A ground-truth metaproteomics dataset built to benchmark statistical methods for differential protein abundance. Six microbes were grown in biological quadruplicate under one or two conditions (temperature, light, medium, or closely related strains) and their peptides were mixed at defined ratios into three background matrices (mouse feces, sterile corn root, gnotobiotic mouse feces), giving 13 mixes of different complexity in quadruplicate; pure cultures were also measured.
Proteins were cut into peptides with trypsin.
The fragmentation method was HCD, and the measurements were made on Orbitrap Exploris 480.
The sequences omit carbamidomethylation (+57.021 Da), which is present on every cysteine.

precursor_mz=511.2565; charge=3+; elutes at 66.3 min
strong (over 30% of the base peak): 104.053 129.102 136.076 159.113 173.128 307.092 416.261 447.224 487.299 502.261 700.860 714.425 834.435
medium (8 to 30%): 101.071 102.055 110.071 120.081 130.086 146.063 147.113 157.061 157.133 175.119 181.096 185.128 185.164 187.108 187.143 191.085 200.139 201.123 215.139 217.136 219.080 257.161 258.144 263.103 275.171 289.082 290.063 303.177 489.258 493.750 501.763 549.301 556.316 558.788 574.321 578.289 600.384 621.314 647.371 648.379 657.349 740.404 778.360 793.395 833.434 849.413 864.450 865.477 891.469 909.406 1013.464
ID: MSSDPTHQFLIQK
Confidence: high
Molecular formula: C67H106N18O21S
Theoretical neutral mass: 1530.7501 Da
Precursor error: -1.6 ppm
Measured neutral mass: 1530.748 Da
Residues whose order the peaks leave open: S3-D4, P5-I11
Peaks accounted for: 147.113 [y1], 275.171 [y2], 556.316 [y9^2], 657.349 [y11^2], 700.860 [y12^2], 219.080 [b2], 129.102 [y1-H2O], 130.086 [y1-NH3], 257.161 [y2-H2O], 258.144 [y2-NH3], 191.085 [a2], 101.071 [Q immonium], 104.053 [M immonium], 110.071 [H immonium], 120.081 [F immonium]